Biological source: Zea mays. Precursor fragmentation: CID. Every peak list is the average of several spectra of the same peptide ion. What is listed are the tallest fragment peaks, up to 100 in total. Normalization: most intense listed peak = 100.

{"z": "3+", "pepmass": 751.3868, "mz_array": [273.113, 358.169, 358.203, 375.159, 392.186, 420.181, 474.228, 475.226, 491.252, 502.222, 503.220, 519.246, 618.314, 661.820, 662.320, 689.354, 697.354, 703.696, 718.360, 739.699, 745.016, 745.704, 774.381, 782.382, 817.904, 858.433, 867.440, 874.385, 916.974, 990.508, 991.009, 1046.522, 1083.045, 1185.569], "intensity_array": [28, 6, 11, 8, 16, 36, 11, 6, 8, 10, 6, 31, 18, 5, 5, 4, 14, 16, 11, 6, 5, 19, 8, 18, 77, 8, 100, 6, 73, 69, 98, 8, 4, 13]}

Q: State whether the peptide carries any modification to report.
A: No.

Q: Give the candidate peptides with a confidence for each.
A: SGQFVVAQLHPTISYHEPNK - 0.99

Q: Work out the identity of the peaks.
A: 273.11 b_3, 358.20 y_3, 392.19 a_4, 420.18 b_4, 491.25 a_5, 502.22 b_5-NH3, 503.22 b_5-NH3 M+1, 519.25 b_5, 618.31 b_6, 661.82 y_11(2+), 662.32 y_11(2+) M+1, 689.35 b_7, 718.36 y_12(2+), 745.70 precursor-NH3(3+), 782.38 y_13(2+), 817.90 y_14(2+), 858.43 y_15-H2O(2+), 867.44 y_15(2+), 874.39 y_7, 916.97 y_16(2+), 990.51 y_17(2+), 991.01 y_17(2+) M+1, 1083.05 y_19(2+), 1185.57 y_10

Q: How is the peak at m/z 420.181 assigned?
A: The ion at m/z 420.181 is b_4, corresponding to the first 4 residues (SGQF), charge 1+.

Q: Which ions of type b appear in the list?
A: b3, b4, b5, b6 and b7.